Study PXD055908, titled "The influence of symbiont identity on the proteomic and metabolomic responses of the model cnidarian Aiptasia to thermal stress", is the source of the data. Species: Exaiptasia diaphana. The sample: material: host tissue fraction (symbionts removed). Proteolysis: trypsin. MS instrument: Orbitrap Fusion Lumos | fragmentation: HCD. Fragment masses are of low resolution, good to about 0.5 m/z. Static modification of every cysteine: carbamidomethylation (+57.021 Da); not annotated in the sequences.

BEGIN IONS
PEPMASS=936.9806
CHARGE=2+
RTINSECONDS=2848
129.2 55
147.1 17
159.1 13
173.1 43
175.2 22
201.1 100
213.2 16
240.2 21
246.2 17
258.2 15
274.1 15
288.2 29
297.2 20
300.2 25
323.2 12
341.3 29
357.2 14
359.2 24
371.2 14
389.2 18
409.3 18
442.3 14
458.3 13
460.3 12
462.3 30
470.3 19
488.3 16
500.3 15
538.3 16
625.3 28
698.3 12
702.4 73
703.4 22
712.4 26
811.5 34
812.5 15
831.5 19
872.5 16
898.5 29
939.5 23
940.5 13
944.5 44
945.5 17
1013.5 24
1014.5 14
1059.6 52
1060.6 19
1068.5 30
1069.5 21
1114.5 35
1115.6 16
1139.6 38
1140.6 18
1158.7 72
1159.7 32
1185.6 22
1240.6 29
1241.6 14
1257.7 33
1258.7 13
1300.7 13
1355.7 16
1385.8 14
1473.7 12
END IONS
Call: [+42.0106]-SKTEQVVDLEPSTELR (confidence 0.98)
Formula: C79H133N21O31; Theoretical neutral mass: 1871.9476 Da; Error: -0.5 ppm; Matched intensity: 41%; Bonds covered: 13 of 15; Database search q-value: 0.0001; Source protein: MSP domain-containing protein (A0A913WRG3); Protein positions: 2-17; Organism: Exaiptasia diaphana; Order not shown by the fragments: P11-S12, T13-E14
Interpreted peaks: 175.2 y(1); 288.2 y(2); 702.4 y(6); 831.5 y(7); 944.5 y(8); 1059.6 y(9); 1158.7 y(10); 1257.7 y(11); 1385.8 y(12); 872.5 y(15)++; 258.2 b(2); 359.2 b(3); 488.3 b(4); 1355.7 b(12); 500.3 y(4)-H2O; 240.2 b(2)-H2O; 341.3 b(3)-H2O; 470.3 b(4)-H2O; 698.3 b(6)-NH3; 460.3 a(4); 703.4 y(6) isotope; 945.5 y(8) isotope; 1060.6 y(9) isotope; 1159.7 y(10) isotope; 1258.7 y(11) isotope